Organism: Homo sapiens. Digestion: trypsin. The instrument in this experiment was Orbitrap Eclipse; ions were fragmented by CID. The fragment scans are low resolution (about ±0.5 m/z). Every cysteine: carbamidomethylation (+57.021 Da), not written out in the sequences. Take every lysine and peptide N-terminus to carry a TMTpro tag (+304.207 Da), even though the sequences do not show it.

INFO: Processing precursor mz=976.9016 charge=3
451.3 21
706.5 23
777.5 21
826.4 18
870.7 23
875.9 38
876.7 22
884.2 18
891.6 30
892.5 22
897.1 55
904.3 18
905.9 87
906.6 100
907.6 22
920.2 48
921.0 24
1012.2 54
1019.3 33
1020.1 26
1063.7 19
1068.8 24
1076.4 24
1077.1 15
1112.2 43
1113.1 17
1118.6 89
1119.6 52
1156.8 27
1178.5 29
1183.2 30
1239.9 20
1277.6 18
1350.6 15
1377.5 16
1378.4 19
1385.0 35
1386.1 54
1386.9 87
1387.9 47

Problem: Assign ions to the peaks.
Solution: y1 (451.3), y4 (706.5), y10^2 (826.4), y11^2 (875.9), b11-18^2 (897.1), b11^2 (905.9), y6 (906.6), y6 M+1 (907.6), b13^2 (1012.2), y14^2 or b7 (1063.7), b14^2 (1068.8), b15^2 (1112.2), y8 (1118.6), y8 M+1 (1119.6), y16^2 (1156.8), b8 (1178.5), b17^2 (1183.2), b18^2 (1239.9), b9 (1277.6), b10 (1378.4)

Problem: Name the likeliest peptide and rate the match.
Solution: AQISVEMDVTKPDLSAALK 99%

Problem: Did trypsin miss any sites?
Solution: Missed sites: 0.

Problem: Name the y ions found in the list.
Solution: y1, y4, y6, y8, y10, y11 and y16.

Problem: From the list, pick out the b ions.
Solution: b8, b9, b10, b11, b13, b14, b15, b17 and b18.